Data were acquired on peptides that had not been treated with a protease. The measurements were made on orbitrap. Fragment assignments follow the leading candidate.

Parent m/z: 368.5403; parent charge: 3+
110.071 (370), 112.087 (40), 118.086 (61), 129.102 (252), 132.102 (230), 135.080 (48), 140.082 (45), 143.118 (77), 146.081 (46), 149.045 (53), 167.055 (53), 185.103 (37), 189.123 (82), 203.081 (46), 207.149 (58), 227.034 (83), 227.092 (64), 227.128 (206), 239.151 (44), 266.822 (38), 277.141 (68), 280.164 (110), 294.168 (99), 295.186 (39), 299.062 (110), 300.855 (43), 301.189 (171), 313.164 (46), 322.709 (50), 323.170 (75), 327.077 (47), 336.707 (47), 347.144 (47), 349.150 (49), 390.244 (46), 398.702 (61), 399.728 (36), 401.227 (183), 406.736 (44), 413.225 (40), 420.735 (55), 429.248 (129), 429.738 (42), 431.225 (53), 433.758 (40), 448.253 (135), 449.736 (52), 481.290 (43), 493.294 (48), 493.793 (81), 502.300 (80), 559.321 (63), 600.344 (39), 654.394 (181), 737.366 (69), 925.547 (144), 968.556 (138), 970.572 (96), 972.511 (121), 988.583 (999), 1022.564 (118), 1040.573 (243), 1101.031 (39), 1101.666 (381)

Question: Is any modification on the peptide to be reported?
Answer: No.

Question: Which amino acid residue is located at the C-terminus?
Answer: It is leucine or isoleucine (L/I).

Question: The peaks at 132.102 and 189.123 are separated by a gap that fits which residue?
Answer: For a gap of 57.021, the match is glycine (G), with residue mass 57.021.

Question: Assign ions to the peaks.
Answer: 132.10 is y1 +L, 189.12 is y2 +G, 294.17 is b2 +HR, 431.23 is b3 +H, 559.32 is b4 +K, 280.16 is b4^2, 336.71 is b5^2 +L, 401.23 is b6^2 +E, 972.51 is b8 +NG, 277.14 is b2-17, 654.39 is b5-18, 449.74 is b7-17^2, 110.07 is H immonium, 112.09 is R-17 immonium

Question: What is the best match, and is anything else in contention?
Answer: HRHKLENGL, 99%

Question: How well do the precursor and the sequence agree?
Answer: Error -0.5 ppm vs. calculated m/z 368.5405.

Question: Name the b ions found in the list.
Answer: b2, b3, b4, b5, b6 and b8.